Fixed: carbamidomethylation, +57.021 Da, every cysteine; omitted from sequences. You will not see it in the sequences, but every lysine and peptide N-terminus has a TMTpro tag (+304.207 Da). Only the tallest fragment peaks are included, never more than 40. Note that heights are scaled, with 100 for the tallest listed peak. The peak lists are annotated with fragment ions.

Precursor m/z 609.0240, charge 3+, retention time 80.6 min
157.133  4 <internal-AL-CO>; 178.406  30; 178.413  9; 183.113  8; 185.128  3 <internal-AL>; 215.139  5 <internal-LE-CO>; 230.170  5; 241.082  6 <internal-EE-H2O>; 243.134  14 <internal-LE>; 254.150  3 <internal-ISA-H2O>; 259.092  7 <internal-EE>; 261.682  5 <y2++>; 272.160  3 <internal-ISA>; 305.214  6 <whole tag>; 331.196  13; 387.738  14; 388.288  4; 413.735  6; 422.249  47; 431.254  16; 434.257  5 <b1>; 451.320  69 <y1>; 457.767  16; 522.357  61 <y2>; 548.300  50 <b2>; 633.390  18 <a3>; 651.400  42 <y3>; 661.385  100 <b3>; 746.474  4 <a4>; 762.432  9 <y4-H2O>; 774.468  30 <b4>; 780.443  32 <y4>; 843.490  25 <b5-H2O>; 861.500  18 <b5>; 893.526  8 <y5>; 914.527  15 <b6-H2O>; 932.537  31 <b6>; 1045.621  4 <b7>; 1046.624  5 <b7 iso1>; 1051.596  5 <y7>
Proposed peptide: ENLISALEEAK - 99%
Monoisotopic mass: 1824.0490 Da | Error: +0.7 ppm | Intensity explained: 78% | Bonds covered: 10 of 10 | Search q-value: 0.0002 | Precursor neutral mass: 1824.050 Da | Order not fixed by the main ion series: none

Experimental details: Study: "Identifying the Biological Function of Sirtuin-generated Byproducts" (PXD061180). Origin (species): Homo sapiens. Digestion protease: trypsin. Acquisition: HCD on Orbitrap Fusion Lumos.